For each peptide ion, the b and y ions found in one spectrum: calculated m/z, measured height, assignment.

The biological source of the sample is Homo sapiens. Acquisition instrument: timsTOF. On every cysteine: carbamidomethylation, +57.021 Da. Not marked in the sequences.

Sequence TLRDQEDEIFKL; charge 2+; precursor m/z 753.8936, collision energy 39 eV
260.197/81% [y(2)]  407.265/47% [y(3)]  486.267/100% [b(4)]  520.349/62% [y(4)]  743.368/53% [b(6)]  764.419/41% [y(6)]
858.395/79% [b(7)]  987.438/42% [b(8)]  1021.520/62% [y(8)]  1100.522/91% [b(9)]  1247.590/74% [b(10)]

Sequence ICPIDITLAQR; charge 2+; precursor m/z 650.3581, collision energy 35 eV
274.122/32% [b(2)]  374.215/43% [y(3)]  484.259/50% [b(4)]  487.299/55% [y(4)]  588.346/33% [y(5)]  701.430/40% [y(6)]
712.370/29% [b(6)]  813.417/33% [b(7)]  816.457/58% [y(7)]  929.541/30% [y(8)]  1026.594/100% [y(9)]

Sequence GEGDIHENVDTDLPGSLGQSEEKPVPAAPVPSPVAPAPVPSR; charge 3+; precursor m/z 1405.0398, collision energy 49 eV
359.204/78% [y(3)]  609.263/94% [b(6)]  951.417/100% [b(9)]  1140.123/40% [y(23)++]  1282.518/42% [b(12)]  1441.816/43% [y(15)]

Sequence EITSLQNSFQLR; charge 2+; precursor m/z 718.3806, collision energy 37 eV
288.203/12% [y(2)]  344.182/70% [b(3)]  431.214/61% [b(4)]  544.298/100% [b(5)]  563.330/77% [y(4)]  650.362/49% [y(5)]
764.405/95% [y(6)]  892.464/57% [y(7)]  1005.548/7% [y(8)]  1092.580/32% [y(9)]  1193.627/33% [y(10)]

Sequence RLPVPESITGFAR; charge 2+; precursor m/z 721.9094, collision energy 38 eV
367.245/62% [b(3)]  466.314/9% [b(4)]  551.294/21% [y(5)]  664.378/10% [y(6)]  692.409/29% [b(6)]  751.410/56% [y(7)]
779.441/38% [b(7)]  880.452/100% [y(8)]  892.525/53% [b(8)]  977.505/64% [y(9)]  1050.594/25% [b(10)]  1076.573/81% [y(10)]
1173.626/95% [y(11)]  1197.663/38% [b(11)]  1268.700/59% [b(12)]

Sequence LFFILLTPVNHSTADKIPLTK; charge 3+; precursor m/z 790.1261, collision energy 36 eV
261.160/63% [b(2)]  408.228/83% [b(3)]  458.297/61% [y(4)]  521.312/45% [b(4)]  634.396/86% [b(5)]  662.865/60% [y(12)++]
712.399/39% [y(13)++]  747.480/60% [b(6)]  760.925/32% [y(14)++]  811.449/83% [y(15)++]  814.503/54% [y(7)]  867.991/88% [y(16)++]
885.540/37% [y(8)]  924.533/59% [y(17)++]  981.075/60% [y(18)++]  1054.609/100% [y(19)++]

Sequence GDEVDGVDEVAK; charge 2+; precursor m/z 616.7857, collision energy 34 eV
302.098/38% [b(3)]  317.218/15% [y(3)]  401.167/27% [b(4)]  446.261/38% [y(4)]  516.194/16% [b(5)]  561.288/31% [y(5)]
573.215/27% [b(6)]  660.356/20% [y(6)]  672.284/13% [b(7)]  717.378/29% [y(7)]  787.310/15% [b(8)]  832.405/100% [y(8)]
916.353/29% [b(9)]  931.473/31% [y(9)]  1060.516/9% [y(10)]

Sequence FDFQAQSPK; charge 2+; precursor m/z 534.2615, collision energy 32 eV
244.166/65% [y(2)]  331.198/48% [y(3)]  459.256/46% [y(4)]  530.293/83% [y(5)]  658.352/71% [y(6)]  737.325/63% [b(6)]
805.420/99% [y(7)]  920.447/100% [y(8)]

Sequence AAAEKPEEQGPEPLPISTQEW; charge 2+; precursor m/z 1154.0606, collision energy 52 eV
462.198/85% [y(3)]  826.394/15% [b(8)]  860.415/69% [y(7)]  1011.474/73% [b(10)]  1070.552/39% [y(9)]  1447.706/100% [b(14)]
1657.843/53% [b(16)]

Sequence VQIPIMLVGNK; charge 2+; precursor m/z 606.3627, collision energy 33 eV
228.134/28% [b(2)]  341.218/22% [b(3)]  417.246/24% [y(4)]  530.330/20% [y(5)]  551.355/16% [b(5)]  661.370/43% [y(6)]
682.396/3% [b(6)]  774.454/16% [y(7)]  871.507/100% [y(8)]  984.591/43% [y(9)]  1112.650/3% [y(10)]